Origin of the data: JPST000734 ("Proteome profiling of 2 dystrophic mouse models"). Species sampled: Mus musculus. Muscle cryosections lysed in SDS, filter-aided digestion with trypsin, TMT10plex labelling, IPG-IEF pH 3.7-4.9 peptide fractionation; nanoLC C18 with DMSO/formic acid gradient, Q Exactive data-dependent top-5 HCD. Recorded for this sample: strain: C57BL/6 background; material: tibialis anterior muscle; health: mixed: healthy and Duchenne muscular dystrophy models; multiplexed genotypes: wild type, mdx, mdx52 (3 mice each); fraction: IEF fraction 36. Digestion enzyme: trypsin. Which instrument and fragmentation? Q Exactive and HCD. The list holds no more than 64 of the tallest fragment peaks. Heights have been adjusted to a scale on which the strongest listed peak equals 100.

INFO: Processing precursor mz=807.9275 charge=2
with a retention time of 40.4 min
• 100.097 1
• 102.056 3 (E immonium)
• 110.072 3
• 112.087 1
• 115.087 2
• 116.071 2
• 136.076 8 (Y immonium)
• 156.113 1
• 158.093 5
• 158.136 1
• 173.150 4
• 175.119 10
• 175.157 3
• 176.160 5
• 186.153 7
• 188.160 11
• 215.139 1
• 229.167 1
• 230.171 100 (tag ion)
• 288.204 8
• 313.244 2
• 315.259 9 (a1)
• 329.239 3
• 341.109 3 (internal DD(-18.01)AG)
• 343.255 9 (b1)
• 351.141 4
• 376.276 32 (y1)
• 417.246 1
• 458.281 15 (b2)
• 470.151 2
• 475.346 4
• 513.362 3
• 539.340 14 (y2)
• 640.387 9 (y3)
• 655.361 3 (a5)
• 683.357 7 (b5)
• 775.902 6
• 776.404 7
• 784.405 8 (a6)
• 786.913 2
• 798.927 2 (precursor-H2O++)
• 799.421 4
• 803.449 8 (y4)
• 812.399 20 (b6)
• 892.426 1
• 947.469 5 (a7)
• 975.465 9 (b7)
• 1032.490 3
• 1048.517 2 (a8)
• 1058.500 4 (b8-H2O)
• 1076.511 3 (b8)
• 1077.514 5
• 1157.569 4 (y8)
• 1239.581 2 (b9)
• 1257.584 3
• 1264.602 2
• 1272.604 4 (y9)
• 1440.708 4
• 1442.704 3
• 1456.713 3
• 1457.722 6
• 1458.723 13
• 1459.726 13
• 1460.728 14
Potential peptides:
- (+229.16)-LDD(-18.01)AGEYTYK(+229.16): 0.85
- another sequence or form: 0.15
Precursor mass error: +3.8 ppm | Intensity explained: 62% | Protein's organism: Mus musculus | Neutral mass: 1613.840 Da | Residues the ladder does not order: D3-G5